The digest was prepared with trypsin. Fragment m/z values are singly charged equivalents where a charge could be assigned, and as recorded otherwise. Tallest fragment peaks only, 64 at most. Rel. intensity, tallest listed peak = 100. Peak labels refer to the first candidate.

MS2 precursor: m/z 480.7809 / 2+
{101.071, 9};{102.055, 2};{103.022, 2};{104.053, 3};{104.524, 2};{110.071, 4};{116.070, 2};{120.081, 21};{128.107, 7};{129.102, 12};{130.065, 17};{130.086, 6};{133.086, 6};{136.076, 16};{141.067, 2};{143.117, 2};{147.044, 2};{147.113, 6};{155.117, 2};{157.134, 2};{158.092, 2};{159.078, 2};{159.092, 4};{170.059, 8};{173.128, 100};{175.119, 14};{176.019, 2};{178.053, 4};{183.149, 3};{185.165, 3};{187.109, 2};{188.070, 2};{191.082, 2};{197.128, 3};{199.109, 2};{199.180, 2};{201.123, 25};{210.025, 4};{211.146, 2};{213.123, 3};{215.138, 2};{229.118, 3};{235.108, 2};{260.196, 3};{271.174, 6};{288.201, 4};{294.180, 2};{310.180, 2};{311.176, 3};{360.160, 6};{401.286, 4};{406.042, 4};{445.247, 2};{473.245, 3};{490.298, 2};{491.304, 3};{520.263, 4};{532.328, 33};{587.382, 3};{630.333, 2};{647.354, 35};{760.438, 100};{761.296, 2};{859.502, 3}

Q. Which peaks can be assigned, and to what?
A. 175.119: y1 +R | 288.201: y2 +I | 401.286: y3 +L | 532.328: y4 +M | 647.354: y5 +D | 760.438: y6 +L | 859.502: y7 +V | 201.123: b2 +TV | 158.092: y1-NH3 | 271.174: y2-NH3 | 630.333: y5-NH3 | 173.128: a2 | 229.118: internal LD | 360.160: internal LDM | 473.245: internal LDML | 104.053: immonium M

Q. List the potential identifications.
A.
1) TVLDMLIR 0.99

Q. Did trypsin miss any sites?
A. Zero.

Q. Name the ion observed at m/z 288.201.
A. It is y2 at m/z 288.201: the last 2 residues (IR), charge 1+.

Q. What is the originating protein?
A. Radial spoke head protein 3 homolog A (Rsph3a, Q3UFY4), residues 438 to 445; number of other genes with the same peptide: 1.

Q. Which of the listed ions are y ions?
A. y1, y2, y3, y4, y5, y6 and y7.